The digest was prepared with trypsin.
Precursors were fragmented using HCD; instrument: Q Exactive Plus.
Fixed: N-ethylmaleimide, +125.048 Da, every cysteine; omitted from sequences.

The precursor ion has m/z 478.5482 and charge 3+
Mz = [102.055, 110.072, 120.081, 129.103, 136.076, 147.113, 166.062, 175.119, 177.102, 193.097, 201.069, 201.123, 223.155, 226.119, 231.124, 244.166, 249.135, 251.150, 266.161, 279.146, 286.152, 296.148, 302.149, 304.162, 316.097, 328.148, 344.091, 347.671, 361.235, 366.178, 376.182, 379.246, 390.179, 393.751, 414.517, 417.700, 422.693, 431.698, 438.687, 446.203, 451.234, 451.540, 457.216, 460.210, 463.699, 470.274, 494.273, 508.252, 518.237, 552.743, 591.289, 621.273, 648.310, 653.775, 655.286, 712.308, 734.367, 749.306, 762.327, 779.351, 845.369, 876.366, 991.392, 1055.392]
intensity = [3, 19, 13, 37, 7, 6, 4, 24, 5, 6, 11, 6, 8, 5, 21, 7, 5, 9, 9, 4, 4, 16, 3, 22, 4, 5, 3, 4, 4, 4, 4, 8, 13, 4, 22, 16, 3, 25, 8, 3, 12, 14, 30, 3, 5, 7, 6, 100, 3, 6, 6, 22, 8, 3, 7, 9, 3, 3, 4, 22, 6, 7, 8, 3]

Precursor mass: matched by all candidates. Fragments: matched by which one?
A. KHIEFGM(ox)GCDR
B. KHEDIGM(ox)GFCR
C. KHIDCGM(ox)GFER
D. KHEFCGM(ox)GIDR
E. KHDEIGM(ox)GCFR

C fits best. Count the b and y ions that match: 4 for A, 2 for B, 15 for C, 2 for D and 2 for E.

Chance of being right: 99%
Peak identities:
175.119,y1 +R
304.162,y2 +E
451.234,y3 +F
226.119,y3++
508.252,y4 +G
655.286,y5 +M(ox)
328.148,y5++
712.308,y6 +G
1055.392,y8 +DC
266.161,b2 +KH
379.246,b3 +I
494.273,b4 +D
779.351,b6 +CG
390.179,b6++
463.699,b7++ +M(ox)
286.152,y2-H2O
591.289,y5-CH4SO
296.148,y5-CH4SO++
648.310,y6-CH4SO
876.366,y7-CH4SO
991.392,y8-CH4SO
249.135,b2-NH3
361.235,b3-H2O
762.327,b6-NH3
457.216,parent-CH4SO+++
223.155,internal-HI-CO
251.150,internal-HI
316.097,internal-DC-CO
344.091,internal-DC
366.178,internal-HID
102.055,imm. E
110.072,imm. H
120.081,imm. F